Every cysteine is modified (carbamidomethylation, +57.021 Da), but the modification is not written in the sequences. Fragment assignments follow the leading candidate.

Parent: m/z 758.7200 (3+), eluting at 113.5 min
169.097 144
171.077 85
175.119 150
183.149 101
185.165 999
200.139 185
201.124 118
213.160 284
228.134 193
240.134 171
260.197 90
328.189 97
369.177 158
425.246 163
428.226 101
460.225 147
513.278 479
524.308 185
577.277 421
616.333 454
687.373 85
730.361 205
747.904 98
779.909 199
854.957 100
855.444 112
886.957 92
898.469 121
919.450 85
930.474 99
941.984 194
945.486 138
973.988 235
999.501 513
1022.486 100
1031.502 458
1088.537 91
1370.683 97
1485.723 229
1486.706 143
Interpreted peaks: 175.119 is y1; 185.165 is a2; 200.139 is internal-VQ-CO; 213.160 is b2; 228.134 is internal-VQ; 328.189 is b3; 428.226 is y8-CH4SO 2+; 460.225 is y8 2+; 513.278 is y5-CH4SO; 577.277 is y5; 730.361 is y13 2+; 747.904 is y14-CH4SO 2+; 779.909 is y14 2+; 854.957 is y16-CH4SO 2+; 855.444 is y8-CH4SO; 886.957 is y16 2+; 898.469 is y17-CH4SO 2+; 919.450 is y8; 930.474 is y17 2+; 941.984 is y18-CH4SO 2+; 973.988 is y18 2+; 999.501 is y19-CH4SO 2+; 1022.486 is y19-H2O 2+; 1031.502 is y19 2+
Hits:
- VIDSSDVVVQVVDARDPM(+15.99)GTR - probable
Modifications: oxidation on M18
Calculated mass: 2273.1322 Da
Intensity explained: 70%
Bonds covered: 9 of 20
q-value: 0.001
From protein: Nucleolar GTP-binding protein 2 (ngp-1, Q9XXN4)
Neutral mass: 2273.138 Da
Residues the ladder does not order: V1-I2, D6-V7, V9-D13, A14-D16, P17-T20

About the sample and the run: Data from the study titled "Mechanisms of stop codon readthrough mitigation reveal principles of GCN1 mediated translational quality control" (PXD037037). The study covers Caenorhabditis elegans and Homo sapiens. The peptides come from proteins digested with trypsin. Acquired on Q Exactive HF with HCD.